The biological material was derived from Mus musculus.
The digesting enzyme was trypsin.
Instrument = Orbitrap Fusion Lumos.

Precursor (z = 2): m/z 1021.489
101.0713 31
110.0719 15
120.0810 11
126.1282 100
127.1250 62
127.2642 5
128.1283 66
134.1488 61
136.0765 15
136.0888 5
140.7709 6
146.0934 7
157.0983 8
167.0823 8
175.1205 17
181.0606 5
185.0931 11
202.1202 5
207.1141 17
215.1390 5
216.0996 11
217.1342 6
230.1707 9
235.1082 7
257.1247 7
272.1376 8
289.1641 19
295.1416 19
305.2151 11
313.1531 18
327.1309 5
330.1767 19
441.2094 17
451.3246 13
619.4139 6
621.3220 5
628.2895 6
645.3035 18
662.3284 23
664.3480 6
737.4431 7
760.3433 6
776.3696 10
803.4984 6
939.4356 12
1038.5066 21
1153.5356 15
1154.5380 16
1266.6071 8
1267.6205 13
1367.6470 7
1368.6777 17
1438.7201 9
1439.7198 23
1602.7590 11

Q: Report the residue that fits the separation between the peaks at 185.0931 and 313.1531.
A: Gap of 128.0600 observed, consistent with residue mass 128.0586 for glutamine (Q).

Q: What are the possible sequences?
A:
- PSQQYATLDVYNPFENR (confidence 0.99)

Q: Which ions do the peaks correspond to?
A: y1 at 175.12 | y2 at 289.16 | y5 at 662.33 | y7 at 939.44 | y8 at 1038.51 | y9 at 1153.54 | y12 at 1438.72 | b2 at 185.09 | b3 at 313.15 | b4 at 441.21 | b7 at 776.37 | b11 at 1266.61 | y2-NH3 at 272.14 | y5-NH3 at 645.30 | b2-H2O at 167.08 | b3-H2O at 295.14 | a2 at 157.10 | imm Q at 101.07 | imm F at 120.08 | imm Y at 136.08 | y9+i at 1154.54 | b11+i at 1267.62

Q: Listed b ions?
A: b2, b3, b4, b7 and b11.

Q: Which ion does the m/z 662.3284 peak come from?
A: m/z 662.3284 represents y5, namely the last 5 residues (PFENR), charge 1+.

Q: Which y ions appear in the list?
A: y1, y2, y5, y7, y8, y9 and y12.

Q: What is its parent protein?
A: Secretory carrier-associated membrane protein 3 (Scamp3, O35609), residues 31 to 47 (shared; other genes: 1).